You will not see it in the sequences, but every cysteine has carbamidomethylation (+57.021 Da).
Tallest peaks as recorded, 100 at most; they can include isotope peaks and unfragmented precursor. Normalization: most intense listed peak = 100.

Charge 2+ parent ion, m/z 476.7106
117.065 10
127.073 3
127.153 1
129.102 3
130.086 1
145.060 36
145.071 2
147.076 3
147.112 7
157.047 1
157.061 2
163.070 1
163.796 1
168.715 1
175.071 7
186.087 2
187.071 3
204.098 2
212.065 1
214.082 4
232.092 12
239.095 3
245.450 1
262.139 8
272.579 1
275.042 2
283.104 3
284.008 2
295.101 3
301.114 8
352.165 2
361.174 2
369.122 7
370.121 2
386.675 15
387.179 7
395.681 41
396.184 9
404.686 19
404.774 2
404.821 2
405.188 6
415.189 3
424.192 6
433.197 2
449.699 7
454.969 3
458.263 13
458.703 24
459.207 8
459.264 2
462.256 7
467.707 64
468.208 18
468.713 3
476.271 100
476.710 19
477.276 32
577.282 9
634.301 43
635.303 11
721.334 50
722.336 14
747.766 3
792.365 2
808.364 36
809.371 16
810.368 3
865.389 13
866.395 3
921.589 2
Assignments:
a2: 117.065
y1-H2O: 129.102
y1-NH3: 130.086
b2: 145.060
int. SS-CO: 147.076
y1: 147.112
int. SS-H2O: 157.061
int. SS: 175.071
a3: 204.098
b3-H2O: 214.082
b3: 232.092
y2: 262.139
b4-H2O: 301.114
y7-H2O^2+: 352.165
y7^2+: 361.174
y8-H2O^2+: 395.681
y8-H2O^2+ 13C: 396.184
y8^2+: 404.686
y8^2+ 13C: 405.188
y9-H2O^2+: 424.192
y9^2+: 433.197
y4: 462.256
prec-H2O^2+: 467.707
prec-H2O^2+ 13C: 468.208
prec-H2O^2+ 13C2: 468.713
prec^2+: 476.710
y5: 577.282
y6: 634.301
y6 13C: 635.303
y7: 721.334
y7 13C: 722.336
y8: 808.364
y8 13C: 809.371
y8 13C2: 810.368
y9: 865.389
y9 13C: 866.395
Sequence: SGSSGDSLDK - confident
Theoretical neutral mass: 951.4145 Da
Error: -8.3 ppm
Bond coverage: 8 of 9
Organism: Homo sapiens

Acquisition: The sample was sourced from Homo sapiens. Fragmentation technique: HCD.